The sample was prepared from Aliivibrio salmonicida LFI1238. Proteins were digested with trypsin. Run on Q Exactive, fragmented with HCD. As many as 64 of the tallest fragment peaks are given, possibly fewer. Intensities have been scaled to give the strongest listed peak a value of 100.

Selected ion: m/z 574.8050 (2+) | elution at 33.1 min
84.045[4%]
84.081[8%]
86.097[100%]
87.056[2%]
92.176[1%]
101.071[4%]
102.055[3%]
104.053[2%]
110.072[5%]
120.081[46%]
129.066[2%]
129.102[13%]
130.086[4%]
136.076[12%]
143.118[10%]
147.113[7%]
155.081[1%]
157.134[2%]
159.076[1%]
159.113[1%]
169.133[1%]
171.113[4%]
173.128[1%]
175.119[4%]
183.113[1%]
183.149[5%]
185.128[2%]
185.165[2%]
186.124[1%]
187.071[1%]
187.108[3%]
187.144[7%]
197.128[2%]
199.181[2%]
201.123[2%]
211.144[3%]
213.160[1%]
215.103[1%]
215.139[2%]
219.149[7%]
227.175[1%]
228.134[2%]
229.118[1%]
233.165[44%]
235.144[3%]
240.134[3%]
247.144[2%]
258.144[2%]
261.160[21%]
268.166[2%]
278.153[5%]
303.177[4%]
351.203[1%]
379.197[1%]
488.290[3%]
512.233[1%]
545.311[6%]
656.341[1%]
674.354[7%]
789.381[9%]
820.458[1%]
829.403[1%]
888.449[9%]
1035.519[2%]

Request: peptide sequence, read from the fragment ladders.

The precursor m/z of 574.8050 at charge 2+ translates to a neutral mass of 1147.595 Da.

y series, C-terminal end first, starting from the mass of water plus a proton (19.018):
y1 147.113: +128.095 = K
y2 278.153: +131.040 = M
y4 488.290: +210.137 = possibly L/I + P (order not shown)
y5 545.311: +57.021 = G
y6 674.354: +129.043 = E
y7 789.381: +115.027 = D
y8 888.449: +99.068 = V
y9 1035.519: +147.070 = F
Difference between MH+ and the last y ion: 113.08 = L/I

Sequence with mass gaps: LFVDEG<210.137>MK. L stands for leucine or isoleucine, which have the same mass.

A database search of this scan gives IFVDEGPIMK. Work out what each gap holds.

PI weighs 210.137, for the gap of 210.137.
Peptide mass: 1147.595 Da (calculated).

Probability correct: 99%
Peak labels: imm L/I = 86.097, imm F = 120.081, a2 = 233.165, b2 = 261.160, y1-H2O = 129.102, y8 = 888.449, y7 = 789.381, imm K-NH3 = 84.081, int FV-CO = 219.149, y1 = 147.113, y6 = 674.354, y5 = 545.311, int PI-CO = 183.149, y2 = 278.153, imm E-H2O = 84.045, y1-NH3 = 130.086, imm E = 102.055, y4 = 488.290, int PI = 211.144, int VD-CO = 187.108, imm M = 104.053, y9 = 1035.519, int FV = 247.144, int GPI = 268.166, int GP = 155.081, int VD = 215.103, int EG-CO = 159.076, y6-H2O = 656.341, int EG = 187.071